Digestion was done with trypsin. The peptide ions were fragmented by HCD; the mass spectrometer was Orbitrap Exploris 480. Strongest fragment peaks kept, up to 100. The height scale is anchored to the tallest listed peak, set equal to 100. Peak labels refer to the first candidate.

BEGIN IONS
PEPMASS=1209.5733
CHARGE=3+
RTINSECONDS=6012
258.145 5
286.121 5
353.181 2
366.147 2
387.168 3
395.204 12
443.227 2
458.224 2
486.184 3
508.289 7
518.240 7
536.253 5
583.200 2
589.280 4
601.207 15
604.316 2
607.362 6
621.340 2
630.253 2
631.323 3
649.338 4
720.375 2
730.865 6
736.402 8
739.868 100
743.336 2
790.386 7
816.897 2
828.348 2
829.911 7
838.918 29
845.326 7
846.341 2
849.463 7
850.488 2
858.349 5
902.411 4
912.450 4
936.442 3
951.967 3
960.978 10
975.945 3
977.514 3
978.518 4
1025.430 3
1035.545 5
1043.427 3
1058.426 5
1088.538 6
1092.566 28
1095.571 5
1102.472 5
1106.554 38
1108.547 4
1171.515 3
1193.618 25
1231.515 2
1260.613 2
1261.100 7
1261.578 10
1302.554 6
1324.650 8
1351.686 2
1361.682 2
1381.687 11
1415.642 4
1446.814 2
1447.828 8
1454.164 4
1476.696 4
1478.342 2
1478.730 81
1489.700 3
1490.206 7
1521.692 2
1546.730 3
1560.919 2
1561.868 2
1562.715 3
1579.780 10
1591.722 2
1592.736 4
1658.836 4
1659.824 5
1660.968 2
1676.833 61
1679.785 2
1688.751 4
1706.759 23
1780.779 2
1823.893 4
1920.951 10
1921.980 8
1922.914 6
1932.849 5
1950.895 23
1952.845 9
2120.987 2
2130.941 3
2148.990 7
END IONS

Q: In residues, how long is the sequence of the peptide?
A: Its length is 34 residues.

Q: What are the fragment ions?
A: [(395.204, "y3"), (508.289, "y4"), (607.362, "y5"), (736.402, "y6"), (978.518, "y8"), (1035.545, "y9"), (1092.566, "y10"), (1193.618, "y11"), (1324.650, "y12"), (1381.687, "y13"), (1478.730, "y14"), (739.868, "y14++"), (1579.780, "y15"), (790.386, "y15++"), (1676.833, "y16"), (838.918, "y16++"), (1823.893, "y17"), (912.450, "y17++"), (1920.951, "y18"), (960.978, "y18++"), (1454.164, "y27++"), (1489.700, "y28++"), (258.145, "b3"), (536.253, "b5"), (649.338, "b6"), (720.375, "b7"), (977.514, "b9"), (1106.554, "b10"), (1260.613, "b12"), (1361.682, "b13"), (1476.696, "b14"), (1591.722, "b15"), (1706.759, "b16"), (902.411, "b17++"), (1950.895, "b18"), (975.945, "b18++"), (2148.990, "b20"), (730.865, "y14-H2O++"), (1658.836, "y16-H2O"), (1659.824, "y16-NH3"), (829.911, "y16-H2O++"), (951.967, "y18-H2O++"), (518.240, "b5-H2O"), (631.323, "b6-H2O"), (1088.538, "b10-H2O"), (1688.751, "b16-H2O"), (1932.849, "b18-H2O"), (2130.941, "b20-H2O"), (621.340, "a6"), (2120.987, "a20"), (286.121, "internal PGM"), (353.181, "internal PTPG"), (366.147, "internal SMF"), (387.168, "internal TPGM"), (443.227, "internal PFPT"), (458.224, "internal AEKE"), (486.184, "internal PGTDD"), (601.207, "internal PGTDDD"), (1490.206, "y28++ M+1")]

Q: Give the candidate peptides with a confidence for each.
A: GLSMFLAEKEPGTDDDPFPTPGMTGGEIEVLGYR - 99%

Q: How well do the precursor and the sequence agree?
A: By calculation the m/z is 1209.5725, which means an error of +0.7 ppm.